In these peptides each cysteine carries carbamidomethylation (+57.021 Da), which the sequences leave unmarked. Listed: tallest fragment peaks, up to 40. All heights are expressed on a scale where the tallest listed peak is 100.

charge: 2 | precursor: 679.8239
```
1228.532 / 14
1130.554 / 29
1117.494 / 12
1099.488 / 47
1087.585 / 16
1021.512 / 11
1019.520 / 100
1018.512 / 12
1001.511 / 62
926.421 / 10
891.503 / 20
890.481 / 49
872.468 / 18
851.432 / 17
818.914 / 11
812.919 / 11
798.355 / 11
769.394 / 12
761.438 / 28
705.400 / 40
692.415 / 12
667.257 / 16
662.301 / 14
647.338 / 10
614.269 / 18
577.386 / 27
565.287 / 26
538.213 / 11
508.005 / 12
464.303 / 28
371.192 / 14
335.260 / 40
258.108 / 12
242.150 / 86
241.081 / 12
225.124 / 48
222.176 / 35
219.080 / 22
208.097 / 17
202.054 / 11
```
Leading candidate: LQEES(+79.97)DLELAK(+4.03) (confident)
Mods: phosphorylation on S5 and a SILAC label on K11; Elemental formula: C54H88[2H]4N13O25P; Monoisotopic mass: 1357.6316 Da; Mass error: +1.2 ppm; Intensity explained: 55%; Bonds covered: 7 of 10; Protein: Eukaryotic translation initiation factor 3 subunit J (EIF3J, O75822); Observed mass: 1357.633 Da; Order not fixed by the main ion series: L1-Q2, E4-S5, A10-K11
Fragment matches: 222.176 is y2; 225.124 is b2-NH3; 242.150 is b2; 258.108 is int. QE; 335.260 is y3; 371.192 is b3; 464.303 is y4; 577.386 is y5; 692.415 is y6; 761.438 is y7-H3PO4; 890.481 is y8-H3PO4; 1019.520 is y9-H3PO4; 1099.488 is y9-H2O; 1117.494 is y9; 1228.532 is y10-NH3

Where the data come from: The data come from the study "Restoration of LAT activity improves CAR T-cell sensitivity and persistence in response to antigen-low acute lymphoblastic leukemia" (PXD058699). Organism of origin: Homo sapiens. The sample: strain: Jurkat (CD22BBz CAR clone) co-incubated with NALM6; material: cells; time: 15 min co-incubation; extract: phosphopeptides (TiO2 and Fe-NTA enrichment); fraction: high pH fraction 6. The proteins were cleaved with trypsin. The instrument in this experiment was Q Exactive HF-X; ions were fragmented by HCD.